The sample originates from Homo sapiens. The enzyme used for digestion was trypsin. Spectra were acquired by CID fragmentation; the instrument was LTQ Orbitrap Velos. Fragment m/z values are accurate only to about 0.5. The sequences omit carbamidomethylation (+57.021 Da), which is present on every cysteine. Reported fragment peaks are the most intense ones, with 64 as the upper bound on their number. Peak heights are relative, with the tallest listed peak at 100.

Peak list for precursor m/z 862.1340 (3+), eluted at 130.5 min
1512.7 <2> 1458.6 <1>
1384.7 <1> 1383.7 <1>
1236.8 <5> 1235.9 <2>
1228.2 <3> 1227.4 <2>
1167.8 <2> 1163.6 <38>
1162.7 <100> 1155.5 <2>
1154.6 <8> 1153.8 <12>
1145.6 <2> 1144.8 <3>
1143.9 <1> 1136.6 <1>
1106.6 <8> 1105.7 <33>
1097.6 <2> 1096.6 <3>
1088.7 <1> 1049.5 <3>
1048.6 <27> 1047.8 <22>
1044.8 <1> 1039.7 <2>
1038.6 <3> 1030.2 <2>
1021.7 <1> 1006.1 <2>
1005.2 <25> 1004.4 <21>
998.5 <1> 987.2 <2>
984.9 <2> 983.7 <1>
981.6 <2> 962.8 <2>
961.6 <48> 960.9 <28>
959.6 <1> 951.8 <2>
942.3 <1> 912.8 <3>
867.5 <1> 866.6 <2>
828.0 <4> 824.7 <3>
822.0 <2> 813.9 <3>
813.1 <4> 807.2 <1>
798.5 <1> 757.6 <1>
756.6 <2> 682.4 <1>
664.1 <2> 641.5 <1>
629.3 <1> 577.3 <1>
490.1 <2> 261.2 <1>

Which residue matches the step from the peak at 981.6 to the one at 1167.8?
Delta = 186.2; match: tryptophan (W) (residue mass 186.1).

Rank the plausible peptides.
  LFNDSSPVVLEESWDALNAITK(+4)K(+4), probability 99%

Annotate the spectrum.
y8 = 866.6 | y9 = 981.6 | y10 = 1167.8 | y16++ = 912.8 | y17++ = 960.9 | y18++ = 1004.4 | y19++ = 1047.8 | y20++ = 1105.7 | y21++ = 1162.7 | y22+++ = 824.7 | y20-H2O++ = 1096.6 | y21-H2O++ = 1153.8 | y8 M+1 = 867.5

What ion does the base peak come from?
The peak at m/z 1162.7 is y21++: the last 21 residues (NDSSPVVLEESWDALNAITKK), charge 2+.

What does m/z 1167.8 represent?
For m/z 1167.8, the assignment is y10: the last 10 residues (WDALNAITKK), charge 1+.

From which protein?
Stalled ribosome sensor GCN1 (GCN1, Q92616), residues 2200 to 2222.

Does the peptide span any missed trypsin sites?
The peptide contains none.